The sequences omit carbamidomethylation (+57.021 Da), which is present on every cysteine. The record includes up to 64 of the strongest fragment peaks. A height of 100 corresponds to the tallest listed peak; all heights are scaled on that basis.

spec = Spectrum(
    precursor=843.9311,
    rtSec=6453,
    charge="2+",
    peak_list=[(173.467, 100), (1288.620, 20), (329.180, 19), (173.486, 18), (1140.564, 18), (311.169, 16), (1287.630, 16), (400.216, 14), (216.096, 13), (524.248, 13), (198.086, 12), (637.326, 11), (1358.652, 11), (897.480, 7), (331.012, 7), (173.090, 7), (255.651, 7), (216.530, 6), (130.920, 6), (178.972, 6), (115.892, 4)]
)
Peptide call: [Carbamyl]-ATLAFNEFLLDSFR
Posterior probability: 85%
Other contenders: other (confidence 15%)
Formula: C78H115N19O23 | Theoretical neutral mass: 1685.8413 Da | Precursor mass error: +3.7 ppm | Matched intensity: 45% | Cleavages seen: 7 of 13 | Observed mass: 1685.848 Da | Residues the ladder does not order: A1-T2, N6-E7, F8-L9, D11-R14
Assignments:
  524.25 y4
  637.33 y5
  897.48 y7
  1140.56 y9
  1287.63 y10
  1358.65 y11
  216.10 b2
  329.18 b3
  400.22 b4
  198.09 b2-18
  311.17 b3-18

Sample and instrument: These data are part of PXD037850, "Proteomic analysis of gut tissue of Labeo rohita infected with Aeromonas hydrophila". Species of origin: Labeo rohita. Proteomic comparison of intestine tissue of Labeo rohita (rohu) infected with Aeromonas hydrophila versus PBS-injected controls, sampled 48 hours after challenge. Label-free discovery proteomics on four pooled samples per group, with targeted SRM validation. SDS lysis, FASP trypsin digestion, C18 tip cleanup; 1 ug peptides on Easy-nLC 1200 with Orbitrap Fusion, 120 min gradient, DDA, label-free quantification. Sample details: material: intestine tissue; treatment: vehicle (PBS injection); time: 48 hours post infection. The protein sample was treated with trypsin for digestion. Spectra were acquired by HCD fragmentation; the instrument was Orbitrap Fusion.